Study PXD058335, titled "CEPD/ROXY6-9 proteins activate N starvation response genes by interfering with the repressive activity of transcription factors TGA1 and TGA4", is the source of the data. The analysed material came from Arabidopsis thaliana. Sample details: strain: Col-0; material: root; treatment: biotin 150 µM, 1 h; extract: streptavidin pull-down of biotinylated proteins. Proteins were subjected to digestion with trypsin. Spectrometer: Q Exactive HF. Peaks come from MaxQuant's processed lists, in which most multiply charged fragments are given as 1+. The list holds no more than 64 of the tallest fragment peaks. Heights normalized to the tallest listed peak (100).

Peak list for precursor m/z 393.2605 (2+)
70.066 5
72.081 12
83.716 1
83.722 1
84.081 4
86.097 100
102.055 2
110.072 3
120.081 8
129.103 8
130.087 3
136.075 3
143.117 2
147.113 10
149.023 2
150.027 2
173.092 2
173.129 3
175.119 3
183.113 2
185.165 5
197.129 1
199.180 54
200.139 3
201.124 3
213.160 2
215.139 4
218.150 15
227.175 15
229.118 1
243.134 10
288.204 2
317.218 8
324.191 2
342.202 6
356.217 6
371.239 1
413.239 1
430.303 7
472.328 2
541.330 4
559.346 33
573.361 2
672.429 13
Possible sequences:
- LLELVAK - almost certain
Modified residues: none; Molecular formula: C37H68N8O10; Mass error: +0.8 ppm; Backbone bonds with an ion: 6 of 6; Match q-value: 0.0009; Order not fixed by the main ion series: none
Peak annotations: y1 +K 147.11, y2 +A 218.15, y3 +V 317.22, y4 +L 430.30, y5 +E 559.35, y6 +L 672.43, b2 +LL 227.18, b3 +E 356.22, y1-H2O 129.10, y1-NH3 130.09, y2-H2O 200.14, y2-NH3 201.12, y5-H2O 541.33, a2 199.18, internal-LV-CO 185.17, internal-LV 213.16, internal-LE-CO 215.14, internal-LE 243.13, internal-ELV-H2O 324.19, internal-ELV 342.20, internal-ELVA 413.24, imm(V) 72.08, imm(K-NH3) 84.08, imm(L/I) 86.10, imm(E) 102.06